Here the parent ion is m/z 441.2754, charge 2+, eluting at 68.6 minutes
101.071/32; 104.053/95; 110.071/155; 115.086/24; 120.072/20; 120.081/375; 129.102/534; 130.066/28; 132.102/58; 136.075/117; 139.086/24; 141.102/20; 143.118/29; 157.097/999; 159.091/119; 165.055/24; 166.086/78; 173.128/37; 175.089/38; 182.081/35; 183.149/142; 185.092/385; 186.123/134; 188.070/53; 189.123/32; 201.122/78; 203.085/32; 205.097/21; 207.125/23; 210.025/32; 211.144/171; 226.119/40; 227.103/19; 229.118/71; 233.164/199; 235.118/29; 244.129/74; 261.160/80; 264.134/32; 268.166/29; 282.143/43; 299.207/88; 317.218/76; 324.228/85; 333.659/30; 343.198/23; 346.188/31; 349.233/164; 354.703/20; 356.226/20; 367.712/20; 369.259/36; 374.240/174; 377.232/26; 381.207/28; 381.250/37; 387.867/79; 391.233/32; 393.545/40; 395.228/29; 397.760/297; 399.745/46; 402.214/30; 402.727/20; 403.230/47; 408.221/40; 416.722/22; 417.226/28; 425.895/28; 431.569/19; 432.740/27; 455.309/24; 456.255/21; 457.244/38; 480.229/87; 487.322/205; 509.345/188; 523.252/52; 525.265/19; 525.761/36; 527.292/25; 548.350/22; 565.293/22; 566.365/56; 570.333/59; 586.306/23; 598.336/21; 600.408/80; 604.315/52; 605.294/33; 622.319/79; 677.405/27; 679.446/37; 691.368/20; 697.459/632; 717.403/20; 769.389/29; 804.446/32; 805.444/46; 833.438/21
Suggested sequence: SPPLLGKGL, secure
Formula: C41H72N10O11
Theoretical neutral mass: 880.5382 Da
Precursor error: -2.2 ppm
Intensity explained: 45%
Protein: Cytochrome P450 4X1 (CYP4X1, Q8N118)
Position in protein: 117-125
Order taken from the database: none
Explained peaks: 132.102: y1 | 189.123: y2 | 317.218: y3 | 374.240: y4 | 487.322: y5 | 600.408: y6 | 697.459: y7 | 349.233: y7 2+ | 397.760: y8 2+ | 185.092: b2 | 282.143: b3 | 395.228: b4 | 299.207: y3-H2O | 356.226: y4-H2O | 264.134: b3-H2O | 157.097: a2 | 324.228: PLL internal | 381.250: PLLG internal | 509.345: PLLGK internal | 566.365: PLLGKG internal

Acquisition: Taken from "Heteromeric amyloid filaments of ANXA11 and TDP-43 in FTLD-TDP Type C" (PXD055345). This sample is of Homo sapiens origin. The proteins underwent chymotrypsin digestion. Precursors were fragmented using HCD; instrument: Q Exactive Plus.